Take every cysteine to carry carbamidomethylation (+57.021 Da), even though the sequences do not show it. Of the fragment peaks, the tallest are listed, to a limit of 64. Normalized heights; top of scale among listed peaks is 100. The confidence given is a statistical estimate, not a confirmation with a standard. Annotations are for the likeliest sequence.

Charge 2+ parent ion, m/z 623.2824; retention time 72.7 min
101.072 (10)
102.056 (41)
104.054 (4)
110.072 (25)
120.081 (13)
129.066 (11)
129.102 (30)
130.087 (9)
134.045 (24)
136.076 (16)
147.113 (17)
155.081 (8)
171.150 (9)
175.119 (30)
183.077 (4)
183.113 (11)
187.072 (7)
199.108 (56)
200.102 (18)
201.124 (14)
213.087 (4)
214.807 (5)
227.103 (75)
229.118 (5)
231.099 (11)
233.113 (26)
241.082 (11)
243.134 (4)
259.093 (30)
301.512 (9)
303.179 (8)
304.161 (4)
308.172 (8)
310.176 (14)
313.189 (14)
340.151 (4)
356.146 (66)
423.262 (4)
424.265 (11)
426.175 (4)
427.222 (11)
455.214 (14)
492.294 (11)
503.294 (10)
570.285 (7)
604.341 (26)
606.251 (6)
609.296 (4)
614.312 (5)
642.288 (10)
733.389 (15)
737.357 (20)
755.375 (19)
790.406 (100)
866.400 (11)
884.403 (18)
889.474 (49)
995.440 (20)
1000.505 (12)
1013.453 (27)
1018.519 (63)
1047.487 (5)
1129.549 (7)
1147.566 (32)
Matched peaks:
134.045,y1+ +D
233.113,y2+ +V
129.066,b2+ +GA
642.288,b9+
755.375,b10+ +I
884.403,b11+ +E
1013.453,b12+ +E
426.175,b7-H2O+
737.357,b10-H2O+
866.400,b11-H2O+
995.440,b12-H2O+
101.072,a2+
102.056,E immonium
Suggested sequence: GAGGSGGPTIEEVD [0.90]
Mods: none
Elemental formula: C50H80N14O23
Calculated monoisotopic mass: 1244.5521 Da
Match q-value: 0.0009
Termini: one end was not made by the enzyme

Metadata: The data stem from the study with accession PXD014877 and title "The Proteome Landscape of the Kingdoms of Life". Conditions of this sample: organism: Gallus gallus; fraction: high-pH fraction 7. Peptides were generated by digestion with trypsin. Measured on Q Exactive (HCD).